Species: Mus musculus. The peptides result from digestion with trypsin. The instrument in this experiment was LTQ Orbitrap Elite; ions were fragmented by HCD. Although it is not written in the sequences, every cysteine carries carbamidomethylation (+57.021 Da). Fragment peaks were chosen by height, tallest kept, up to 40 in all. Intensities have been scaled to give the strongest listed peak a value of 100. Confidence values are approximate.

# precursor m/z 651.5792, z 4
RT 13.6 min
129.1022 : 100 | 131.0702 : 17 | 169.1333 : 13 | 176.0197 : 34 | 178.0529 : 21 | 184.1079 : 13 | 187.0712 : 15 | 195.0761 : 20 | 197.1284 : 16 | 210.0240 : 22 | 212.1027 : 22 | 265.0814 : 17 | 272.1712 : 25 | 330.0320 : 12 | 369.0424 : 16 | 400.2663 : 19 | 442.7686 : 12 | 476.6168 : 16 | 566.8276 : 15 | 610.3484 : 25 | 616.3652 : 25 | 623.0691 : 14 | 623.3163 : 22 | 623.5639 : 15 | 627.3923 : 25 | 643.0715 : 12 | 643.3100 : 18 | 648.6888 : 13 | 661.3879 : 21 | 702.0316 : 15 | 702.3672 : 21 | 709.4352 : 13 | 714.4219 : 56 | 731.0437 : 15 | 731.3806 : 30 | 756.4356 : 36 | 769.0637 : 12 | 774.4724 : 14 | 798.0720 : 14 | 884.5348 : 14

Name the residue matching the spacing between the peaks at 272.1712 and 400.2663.
A gap of 128.0951 fits lysine (K), residue mass 128.0950.

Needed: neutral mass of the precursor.
The neutral mass is 2602.288 Da, from (m/z − 1.00728) × 4.

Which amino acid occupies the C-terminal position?
Arginine, written R.

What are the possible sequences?
NPSNSCDSGEKPVVTFKENIKPR
Reliability: confident

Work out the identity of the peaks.
272.1712,y2
400.2663,y3
627.3923,y5
756.4356,y6
884.5348,y7
442.7686,y7^2
566.8276,y9^2
616.3652,y10^2
714.4219,y12^2
476.6168,y12^3
610.3484,y16^3
648.6888,y17^3
702.0316,y18^3
731.0437,y19^3
769.0637,y20^3
798.0720,y21^3
623.0691,y22^4
212.1027,b2
195.0761,b2-NH3
184.1079,a2
169.1333,internal-PV-CO
187.0712,internal-GE
197.1284,internal-PV
623.3163,y22^4 iso1
623.5639,y22^4 iso2
702.3672,y18^3 iso1
731.3806,y19^3 iso1